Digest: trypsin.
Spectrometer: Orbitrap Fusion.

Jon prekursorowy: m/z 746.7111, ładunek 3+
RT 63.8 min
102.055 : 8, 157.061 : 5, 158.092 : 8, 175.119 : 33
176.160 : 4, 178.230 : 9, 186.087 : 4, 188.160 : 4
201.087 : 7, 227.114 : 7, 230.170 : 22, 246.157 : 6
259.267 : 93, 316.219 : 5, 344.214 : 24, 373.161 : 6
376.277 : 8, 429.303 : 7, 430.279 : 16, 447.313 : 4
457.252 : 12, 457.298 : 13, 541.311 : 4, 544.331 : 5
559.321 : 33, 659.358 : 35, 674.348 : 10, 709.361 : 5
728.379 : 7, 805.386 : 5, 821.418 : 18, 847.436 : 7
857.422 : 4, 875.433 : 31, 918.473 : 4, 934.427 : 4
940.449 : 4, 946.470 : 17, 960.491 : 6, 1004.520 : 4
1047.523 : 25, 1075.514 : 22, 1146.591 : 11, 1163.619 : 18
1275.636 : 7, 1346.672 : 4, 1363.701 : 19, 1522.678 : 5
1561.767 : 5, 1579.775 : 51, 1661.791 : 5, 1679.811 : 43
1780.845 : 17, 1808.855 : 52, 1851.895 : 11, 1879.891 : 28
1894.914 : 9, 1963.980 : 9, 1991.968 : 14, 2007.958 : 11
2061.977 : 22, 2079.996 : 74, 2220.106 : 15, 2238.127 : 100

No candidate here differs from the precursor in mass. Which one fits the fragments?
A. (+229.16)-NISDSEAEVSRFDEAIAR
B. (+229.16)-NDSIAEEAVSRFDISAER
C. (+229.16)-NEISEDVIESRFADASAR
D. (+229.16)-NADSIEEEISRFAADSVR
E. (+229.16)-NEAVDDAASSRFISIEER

A: (+229.16)-NISDSEAEVSRFDEAIAR. Ion types: b and y; matched: 22 for A, 5 for B, 4 for C, 3 for D and 3 for E.

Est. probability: 0.99
Labelled peaks:
- immonium E, 102.055
- y1-NH3, 158.092
- y1, 175.119
- internal EA, 201.087
- tag ion, 230.170
- y2, 246.157
- a1, 316.219
- b1, 344.214
- a2, 429.303
- y4, 430.279
- b2, 457.298
- y5-H2O, 541.311
- b3, 544.331
- y5, 559.321
- b4, 659.358
- y6, 674.348
- b11++, 709.361
- b5-H2O, 728.379
- y7, 821.418
- a6, 847.436
- b6-H2O, 857.422
- b6, 875.433
- a7, 918.473
- b15++, 940.449
- b7, 946.470
- y8-NH3, 960.491
- y9-NH3, 1047.523
- b8, 1075.514
- y10-NH3, 1146.591
- y10, 1163.619
- y11-NH3, 1275.636
- y12-NH3, 1346.672
- y12, 1363.701
- y14-H2O, 1561.767
- y14, 1579.775
- b13-H2O, 1661.791
- b13, 1679.811
- b14, 1808.855
- a15, 1851.895
- b15, 1879.891
- y17, 1894.914
- prec, 2238.127